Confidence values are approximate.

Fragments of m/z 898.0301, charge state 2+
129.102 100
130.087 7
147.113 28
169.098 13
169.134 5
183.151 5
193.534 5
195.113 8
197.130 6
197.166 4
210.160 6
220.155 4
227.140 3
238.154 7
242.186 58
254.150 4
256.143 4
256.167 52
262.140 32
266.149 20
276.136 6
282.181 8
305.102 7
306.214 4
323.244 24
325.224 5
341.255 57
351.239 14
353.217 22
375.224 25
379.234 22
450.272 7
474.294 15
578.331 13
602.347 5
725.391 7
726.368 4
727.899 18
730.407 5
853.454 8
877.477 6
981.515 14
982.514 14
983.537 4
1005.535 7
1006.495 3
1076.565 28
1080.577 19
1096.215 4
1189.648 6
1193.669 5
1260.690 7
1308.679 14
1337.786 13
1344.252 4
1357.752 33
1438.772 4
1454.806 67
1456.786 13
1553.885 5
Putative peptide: LKVPPAIAQFQQVLDK - 99%
Modified residues: none | Elemental formula: C84H139N21O22 | Monoisotopic mass: 1794.0404 Da | Precursor mass error: +2.9 ppm | Share of listed intensity explained: 79% | Cleavages seen: 14 of 15 | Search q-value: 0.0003 | From protein: 60S ribosomal protein L8 (SMACR_03419, A0A8S8ZCL8) | Residues: 72-87 | Order not fixed by the main ion series: L1-K2
Identified fragments:
129.102 100 y1-H2O
130.087 7 y1-NH3
147.113 28 y1
169.098 13 internal-PA
169.134 5 internal-VP-CO
183.151 5 ?
193.534 5 ?
195.113 8 internal-PP
197.130 6 internal-VP
197.166 4 ?
210.160 6 ?
220.155 4 ?
227.140 3 ?
238.154 7 ?
242.186 58 b2
254.150 4 ?
256.143 4 ?
256.167 52 internal-AIA
262.140 32 y2
266.149 20 internal-PPA
276.136 6 internal-QF
282.181 8 internal-PAI
305.102 7 ?
306.214 4 ?
323.244 24 b3-H2O
325.224 5 internal-KVP
341.255 57 b3
351.239 14 ?
353.217 22 internal-PAIA
375.224 25 y3
379.234 22 internal-PPAI
450.272 7 internal-PPAIA
474.294 15 y4
578.331 13 internal-PPAIAQ
602.347 5 y5
725.391 7 ?
726.368 4 ?
727.899 18 y13^2
730.407 5 y6
853.454 8 ?
877.477 6 y7
981.515 14 ?
982.514 14 ?
983.537 4 ?
1005.535 7 y8
1006.495 3 ?
1076.565 28 y9
1080.577 19 ?
1096.215 4 ?
1189.648 6 y10
1193.669 5 ?
1260.690 7 y11
1308.679 14 ?
1337.786 13 ?
1344.252 4 ?
1357.752 33 y12
1438.772 4 ?
1454.806 67 y13
1456.786 13 ?
1553.885 5 y14

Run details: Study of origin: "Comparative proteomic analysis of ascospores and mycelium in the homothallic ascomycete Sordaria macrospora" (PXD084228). The sample was sourced from Sordaria macrospora. Experimental condition: genotype: wild type; medium: SWG medium. Digestion: trypsin. The mass spectrometer used was Q Exactive HF, with HCD as the fragmentation method.